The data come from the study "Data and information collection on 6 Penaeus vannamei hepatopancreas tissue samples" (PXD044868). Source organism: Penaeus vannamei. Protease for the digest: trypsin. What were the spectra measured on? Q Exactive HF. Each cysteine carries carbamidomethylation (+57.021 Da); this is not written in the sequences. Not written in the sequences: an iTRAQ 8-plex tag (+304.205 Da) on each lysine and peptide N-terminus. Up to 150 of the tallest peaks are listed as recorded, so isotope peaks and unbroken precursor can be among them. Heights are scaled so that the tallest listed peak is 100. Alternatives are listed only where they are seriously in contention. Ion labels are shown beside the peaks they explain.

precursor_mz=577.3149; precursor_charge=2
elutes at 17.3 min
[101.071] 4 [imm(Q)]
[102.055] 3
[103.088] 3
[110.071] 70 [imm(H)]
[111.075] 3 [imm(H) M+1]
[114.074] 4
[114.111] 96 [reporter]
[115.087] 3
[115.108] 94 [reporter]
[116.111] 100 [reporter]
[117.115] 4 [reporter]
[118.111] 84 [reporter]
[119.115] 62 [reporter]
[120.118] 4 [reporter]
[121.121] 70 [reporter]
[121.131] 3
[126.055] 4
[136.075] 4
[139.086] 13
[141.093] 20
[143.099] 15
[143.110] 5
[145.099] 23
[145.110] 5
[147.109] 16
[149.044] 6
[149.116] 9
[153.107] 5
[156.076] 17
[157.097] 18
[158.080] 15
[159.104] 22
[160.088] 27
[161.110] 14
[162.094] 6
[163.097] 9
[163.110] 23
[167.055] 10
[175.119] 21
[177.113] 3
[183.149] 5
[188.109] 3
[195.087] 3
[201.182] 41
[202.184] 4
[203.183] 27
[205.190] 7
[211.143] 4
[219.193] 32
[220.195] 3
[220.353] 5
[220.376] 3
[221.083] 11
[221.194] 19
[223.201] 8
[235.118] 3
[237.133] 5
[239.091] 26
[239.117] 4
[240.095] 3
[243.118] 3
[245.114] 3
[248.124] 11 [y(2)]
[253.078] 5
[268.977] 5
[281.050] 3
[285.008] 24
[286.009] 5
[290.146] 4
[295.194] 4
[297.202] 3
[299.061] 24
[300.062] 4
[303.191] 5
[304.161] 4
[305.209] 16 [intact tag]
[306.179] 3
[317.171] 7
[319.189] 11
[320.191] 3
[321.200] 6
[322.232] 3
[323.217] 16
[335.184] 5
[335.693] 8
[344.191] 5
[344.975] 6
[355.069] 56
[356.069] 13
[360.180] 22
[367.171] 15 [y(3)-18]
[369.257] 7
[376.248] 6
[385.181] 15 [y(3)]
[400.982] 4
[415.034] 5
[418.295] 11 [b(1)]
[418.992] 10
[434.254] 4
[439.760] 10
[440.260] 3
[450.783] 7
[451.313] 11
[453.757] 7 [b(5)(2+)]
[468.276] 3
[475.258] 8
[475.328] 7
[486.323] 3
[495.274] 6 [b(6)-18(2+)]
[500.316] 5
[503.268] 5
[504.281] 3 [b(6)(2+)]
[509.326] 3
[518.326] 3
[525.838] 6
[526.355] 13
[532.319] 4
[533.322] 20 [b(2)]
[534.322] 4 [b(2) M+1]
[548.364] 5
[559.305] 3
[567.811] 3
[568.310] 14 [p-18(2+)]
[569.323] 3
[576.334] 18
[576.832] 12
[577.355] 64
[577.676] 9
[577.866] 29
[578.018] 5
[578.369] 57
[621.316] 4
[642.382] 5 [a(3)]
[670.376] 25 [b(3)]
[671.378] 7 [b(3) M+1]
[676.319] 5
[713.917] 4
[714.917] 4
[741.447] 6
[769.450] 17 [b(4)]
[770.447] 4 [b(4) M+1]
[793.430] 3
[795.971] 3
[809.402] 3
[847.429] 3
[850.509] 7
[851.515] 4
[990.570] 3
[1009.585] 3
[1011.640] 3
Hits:
  IDHVHTQ | less likely